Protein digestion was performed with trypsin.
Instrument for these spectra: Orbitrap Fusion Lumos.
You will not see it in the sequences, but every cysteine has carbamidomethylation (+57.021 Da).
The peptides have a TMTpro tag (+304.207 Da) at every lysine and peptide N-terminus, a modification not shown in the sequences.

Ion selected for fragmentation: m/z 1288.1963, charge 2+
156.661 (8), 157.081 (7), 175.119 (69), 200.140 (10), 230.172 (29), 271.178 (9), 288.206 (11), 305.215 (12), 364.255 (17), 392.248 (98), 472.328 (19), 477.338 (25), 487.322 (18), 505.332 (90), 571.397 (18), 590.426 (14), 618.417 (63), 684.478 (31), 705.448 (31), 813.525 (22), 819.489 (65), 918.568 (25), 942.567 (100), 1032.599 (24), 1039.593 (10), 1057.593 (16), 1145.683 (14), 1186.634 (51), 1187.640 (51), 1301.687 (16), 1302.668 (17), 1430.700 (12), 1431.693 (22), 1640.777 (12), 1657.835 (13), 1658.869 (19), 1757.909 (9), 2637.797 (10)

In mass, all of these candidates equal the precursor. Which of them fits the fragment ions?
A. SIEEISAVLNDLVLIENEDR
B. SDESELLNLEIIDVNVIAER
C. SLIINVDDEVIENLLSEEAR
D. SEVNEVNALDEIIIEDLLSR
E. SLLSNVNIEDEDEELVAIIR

Answer: E, SLLSNVNIEDEDEELVAIIR. Matched b and y ions: 3 for A, 2 for B, 4 for C, 2 for D and 19 for E.

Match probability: 99%
Peak annotations:
175.119  y1
271.178  y2-NH3
288.206  y2
305.215  whole tag
364.255  a1
392.248  b1
472.328  y4
477.338  a2
487.322  b2-H2O
505.332  b2
571.397  y5
590.426  a3
618.417  b3
684.478  y6
705.448  b4
813.525  y7
819.489  b5
918.568  b6
942.567  y8
1032.599  b7
1039.593  y9-H2O
1057.593  y9
1145.683  b8
1186.634  y10
1187.640  y10 M+1
1430.700  y12
1657.835  y14